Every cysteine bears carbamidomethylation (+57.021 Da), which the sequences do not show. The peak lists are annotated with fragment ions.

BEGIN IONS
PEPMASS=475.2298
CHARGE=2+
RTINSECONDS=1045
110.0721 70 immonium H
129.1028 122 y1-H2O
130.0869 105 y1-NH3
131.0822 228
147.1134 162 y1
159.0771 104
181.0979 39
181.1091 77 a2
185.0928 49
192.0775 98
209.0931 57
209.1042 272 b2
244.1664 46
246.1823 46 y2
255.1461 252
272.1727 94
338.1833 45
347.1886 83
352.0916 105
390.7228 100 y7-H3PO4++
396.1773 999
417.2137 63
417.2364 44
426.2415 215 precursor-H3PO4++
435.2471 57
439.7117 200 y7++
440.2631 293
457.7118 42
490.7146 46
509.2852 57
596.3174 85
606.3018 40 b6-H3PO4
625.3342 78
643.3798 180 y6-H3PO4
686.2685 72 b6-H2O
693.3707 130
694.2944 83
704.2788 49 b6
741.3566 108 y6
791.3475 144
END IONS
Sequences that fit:
#1 AHS(ph)LNTVK - 95%
Modified residues: phosphorylation on S3
Chemical formula: C37H65N12O15P
Monoisotopic mass: 948.4430 Da
Precursor error: +2.2 ppm
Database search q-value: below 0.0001
Protein: A-kinase anchor protein 10, mitochondrial (AKAP10, O43572)
Location: 171-178
Taxon: Homo sapiens
Order not fixed by the main ion series: S3-T6

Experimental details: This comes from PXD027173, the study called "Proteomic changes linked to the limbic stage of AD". The sample material stems from Homo sapiens. Protein digestion was performed with trypsin. Instrument = Q Exactive HF; fragmentation = HCD.